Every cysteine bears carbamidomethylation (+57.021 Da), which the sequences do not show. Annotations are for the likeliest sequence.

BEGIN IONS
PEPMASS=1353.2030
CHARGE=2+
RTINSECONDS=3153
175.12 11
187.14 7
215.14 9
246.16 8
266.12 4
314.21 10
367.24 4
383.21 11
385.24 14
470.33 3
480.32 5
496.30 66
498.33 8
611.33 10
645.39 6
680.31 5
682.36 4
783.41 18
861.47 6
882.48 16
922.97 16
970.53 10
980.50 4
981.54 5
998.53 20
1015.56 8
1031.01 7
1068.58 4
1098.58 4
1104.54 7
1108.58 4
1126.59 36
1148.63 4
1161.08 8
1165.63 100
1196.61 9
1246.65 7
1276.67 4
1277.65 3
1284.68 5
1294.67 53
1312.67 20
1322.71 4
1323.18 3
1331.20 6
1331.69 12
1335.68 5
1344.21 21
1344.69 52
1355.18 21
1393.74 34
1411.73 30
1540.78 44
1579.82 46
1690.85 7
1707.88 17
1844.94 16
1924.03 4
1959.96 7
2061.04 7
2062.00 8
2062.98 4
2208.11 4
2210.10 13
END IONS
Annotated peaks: {"175.12": "y1 +R", "246.16": "y2 +A", "383.21": "y3 +H", "496.30": "y4 +L", "611.33": "y5 +D", "682.36": "y6 +A", "783.41": "y7 +T", "882.48": "y8 +V", "981.54": "y9 +V", "1068.58": "y10 +S", "1165.63": "y11 +P", "1294.67": "y12 +E", "1393.74": "y13 +V", "1579.82": "y14 +W", "1707.88": "y15 +Q", "1844.94": "y16 +H", "922.97": "y16 2+", "1959.96": "y17 +D", "1031.01": "y18 2+ +T", "1104.54": "y19 2+ +F", "1161.08": "y20 2+ +L", "1196.61": "y21 2+ +A", "215.14": "b2 +TL", "314.21": "b3 +V", "385.24": "b4 +A", "498.33": "b5 +L", "645.39": "b6 +F", "861.47": "b8 +TD", "998.53": "b9 +H", "1126.59": "b10 +Q", "1312.67": "b11 +W", "1411.73": "b12 +V", "1540.78": "b13 +E", "2210.10": "b20", "1276.67": "y12-H2O", "1277.65": "y12-NH3", "1690.85": "y15-NH3", "367.24": "b4-H2O", "480.32": "b5-H2O", "1108.58": "b10-H2O", "187.14": "a2", "470.33": "a5", "970.53": "a9", "1344.21": "prec-H2O 2+", "1344.69": "prec-NH3 2+", "266.12": "int. HQ"}
Sequences that fit: {"TLVALFTDHQWVEPSVVTADLHAR": "confident"}
PTMs: none
Elemental formula: C123H189N33O36
Precursor mass error: -2.2 ppm
Share of listed intensity explained: 88%
Protein match: Neuroligin-3 (NLGN3, Q9NZ94)
Precursor neutral mass: 2704.391 Da
Order not fixed by the main ion series: T1-L2

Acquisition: Derived from Homo sapiens. The proteins had been digested by trypsin. Precursor fragmentation: HCD.